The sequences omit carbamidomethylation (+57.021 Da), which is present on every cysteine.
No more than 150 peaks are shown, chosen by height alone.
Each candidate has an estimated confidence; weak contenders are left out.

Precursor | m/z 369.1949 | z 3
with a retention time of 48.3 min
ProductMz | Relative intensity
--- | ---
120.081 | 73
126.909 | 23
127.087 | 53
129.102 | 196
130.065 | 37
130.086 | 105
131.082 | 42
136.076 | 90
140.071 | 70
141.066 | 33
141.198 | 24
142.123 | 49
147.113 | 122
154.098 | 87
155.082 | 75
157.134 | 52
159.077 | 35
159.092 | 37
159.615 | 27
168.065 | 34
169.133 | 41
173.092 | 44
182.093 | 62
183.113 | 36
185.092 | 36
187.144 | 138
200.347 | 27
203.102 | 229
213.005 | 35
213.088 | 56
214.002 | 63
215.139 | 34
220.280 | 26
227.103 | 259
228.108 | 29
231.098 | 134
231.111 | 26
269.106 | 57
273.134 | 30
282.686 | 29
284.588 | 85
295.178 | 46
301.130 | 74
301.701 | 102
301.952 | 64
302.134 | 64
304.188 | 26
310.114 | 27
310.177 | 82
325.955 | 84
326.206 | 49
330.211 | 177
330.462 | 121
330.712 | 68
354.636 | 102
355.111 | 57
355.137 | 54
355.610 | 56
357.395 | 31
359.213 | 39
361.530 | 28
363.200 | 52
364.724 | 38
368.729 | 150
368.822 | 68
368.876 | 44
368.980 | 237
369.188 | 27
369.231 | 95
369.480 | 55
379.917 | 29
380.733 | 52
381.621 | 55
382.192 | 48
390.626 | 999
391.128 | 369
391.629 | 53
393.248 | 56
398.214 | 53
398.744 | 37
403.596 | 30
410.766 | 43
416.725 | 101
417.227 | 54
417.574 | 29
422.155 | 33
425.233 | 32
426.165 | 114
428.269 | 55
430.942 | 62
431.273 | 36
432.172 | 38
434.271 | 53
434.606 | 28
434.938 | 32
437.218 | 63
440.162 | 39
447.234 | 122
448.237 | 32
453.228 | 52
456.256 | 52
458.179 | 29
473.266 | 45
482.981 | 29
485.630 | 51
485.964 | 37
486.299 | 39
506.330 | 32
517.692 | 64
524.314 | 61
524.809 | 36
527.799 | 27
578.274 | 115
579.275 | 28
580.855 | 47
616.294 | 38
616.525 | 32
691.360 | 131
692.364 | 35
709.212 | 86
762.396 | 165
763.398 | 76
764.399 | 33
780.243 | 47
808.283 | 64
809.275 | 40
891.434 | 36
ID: LTEALMHYK
Certainty: 99%
Next best: none
Modified residues: none; Calculated mass: 1104.5638 Da; Precursor mass error: -0.8 ppm; Cleavages seen: 7 of 8; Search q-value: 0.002; Protein: protein O-GlcNAc transferase (LOC113498372, A0A7E5W1N0); Location: 405-413; Measured neutral mass: 1104.563 Da
Fragment matches:
y1	147.113
y2	310.177
y3	447.234
y4	578.274
y5	691.360
y6	762.396
y7	891.434
b2	215.139
y1-18	129.102
y1-17	130.086
y7-18(2+)	437.218
a2	187.144
immonium Y	136.076
y3+i	448.237
y4+i	579.275
y5+i	692.364
y6+i	763.398
y6+2i	764.399

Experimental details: Sample from Trichoplusia ni. The sample: strain: High Five cells; material: purified recombinant human UBR4/KCMF1/CALM1 complex with copurified insect proteins; extract: HisTrap affinity and size-exclusion purification. Enzyme: trypsin. Acquisition details: instrument Orbitrap Exploris 480, fragmentation HCD.